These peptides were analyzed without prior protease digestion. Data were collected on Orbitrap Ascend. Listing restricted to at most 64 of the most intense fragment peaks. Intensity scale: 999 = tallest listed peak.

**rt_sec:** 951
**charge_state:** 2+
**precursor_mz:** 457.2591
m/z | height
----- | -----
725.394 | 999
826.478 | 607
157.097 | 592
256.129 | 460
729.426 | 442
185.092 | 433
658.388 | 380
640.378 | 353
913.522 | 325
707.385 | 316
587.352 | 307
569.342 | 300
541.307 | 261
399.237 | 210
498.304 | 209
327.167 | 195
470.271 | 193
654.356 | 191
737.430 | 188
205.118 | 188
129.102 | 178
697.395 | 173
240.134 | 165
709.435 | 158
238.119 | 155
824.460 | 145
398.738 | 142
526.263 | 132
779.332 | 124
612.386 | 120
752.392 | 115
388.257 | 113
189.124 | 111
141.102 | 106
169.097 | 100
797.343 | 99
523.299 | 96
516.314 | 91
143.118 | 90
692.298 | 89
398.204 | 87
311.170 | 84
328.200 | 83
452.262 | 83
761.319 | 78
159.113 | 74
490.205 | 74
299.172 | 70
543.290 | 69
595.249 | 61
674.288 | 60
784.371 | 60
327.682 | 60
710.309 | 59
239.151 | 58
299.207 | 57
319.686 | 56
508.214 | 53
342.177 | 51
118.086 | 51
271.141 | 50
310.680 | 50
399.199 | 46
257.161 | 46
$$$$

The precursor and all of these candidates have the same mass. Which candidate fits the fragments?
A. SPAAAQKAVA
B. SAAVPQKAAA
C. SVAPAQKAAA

A
Matching the b and y ions to the spectrum gives 16 for A, 2 for B and 2 for C.

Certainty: 0.99
Annotated peaks: 189.124 is y2+ +VA, 388.257 is y4+ +KA, 516.314 is y5+ +Q, 587.352 is y6+ +A, 658.388 is y7+ +A, 729.426 is y8+ +A, 826.478 is y9+ +P, 185.092 is b2+ +SP, 256.129 is b3+ +A, 327.167 is b4+ +A, 398.204 is b5+ +A, 526.263 is b6+ +Q, 654.356 is b7+ +K, 327.682 is b7++, 725.394 is b8+ +A, 824.460 is b9+ +V, 238.119 is b3-H2O+, 707.385 is b8-H2O+, 157.097 is a2+, 299.172 is a4+, 697.395 is a8+, 141.102 is internal PA-CO, 169.097 is internal PA, 240.134 is internal PAA, 257.161 is internal QK, 271.141 is internal AAQ, 299.207 is internal KAV, 311.170 is internal PAAA, 328.200 is internal AQK, 342.177 is internal AAAQ, 399.237 is internal AAQK